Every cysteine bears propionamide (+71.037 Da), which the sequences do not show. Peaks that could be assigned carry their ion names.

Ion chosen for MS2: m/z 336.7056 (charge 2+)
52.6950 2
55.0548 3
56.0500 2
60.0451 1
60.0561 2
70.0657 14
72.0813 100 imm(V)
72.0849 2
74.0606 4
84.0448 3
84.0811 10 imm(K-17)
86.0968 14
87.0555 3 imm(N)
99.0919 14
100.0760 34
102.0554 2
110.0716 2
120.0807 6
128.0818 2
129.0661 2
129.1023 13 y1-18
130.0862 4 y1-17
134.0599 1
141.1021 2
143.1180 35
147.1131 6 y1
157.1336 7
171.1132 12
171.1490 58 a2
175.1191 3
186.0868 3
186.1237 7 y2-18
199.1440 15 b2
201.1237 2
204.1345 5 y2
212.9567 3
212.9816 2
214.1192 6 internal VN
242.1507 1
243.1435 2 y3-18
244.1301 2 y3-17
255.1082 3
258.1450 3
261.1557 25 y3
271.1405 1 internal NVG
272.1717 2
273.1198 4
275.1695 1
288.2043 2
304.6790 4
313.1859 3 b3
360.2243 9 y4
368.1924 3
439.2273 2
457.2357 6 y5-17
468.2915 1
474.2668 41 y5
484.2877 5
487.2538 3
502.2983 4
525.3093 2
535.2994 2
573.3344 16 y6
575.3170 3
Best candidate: VVNVGGK
Confidence in the match: confident, 99%
Modified residues: none
Theoretical neutral mass: 671.3966 Da
Precursor mass error: +0.0 ppm
Share of listed intensity explained: 60%
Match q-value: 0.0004
Protein match: Ras-related protein Rab-4 (RAB4B, A0AAA9SK55)
Species: Bos taurus
Precursor neutral mass: 671.397 Da
Order not fixed by the main ion series: none

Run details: The analysed material came from Bos taurus. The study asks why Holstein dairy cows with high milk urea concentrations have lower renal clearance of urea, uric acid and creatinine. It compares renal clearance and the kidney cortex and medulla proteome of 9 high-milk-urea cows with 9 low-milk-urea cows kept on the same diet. Kidney cortex and medulla powder was lysed, separated by SDS-PAGE, and each lane cut into 10 slices for in-gel trypsin digestion. Peptides were run on EASY-nLC 1200 C18 nanoLC with a Q Exactive HF Orbitrap; slice data merged per animal. Conditions of this sample: strain: German Holstein; material: kidney cortex and medulla; medium: total mixed ration, 15% crude protein. Enzymatic digestion was performed using trypsin. The measurements were made on Q Exactive HF.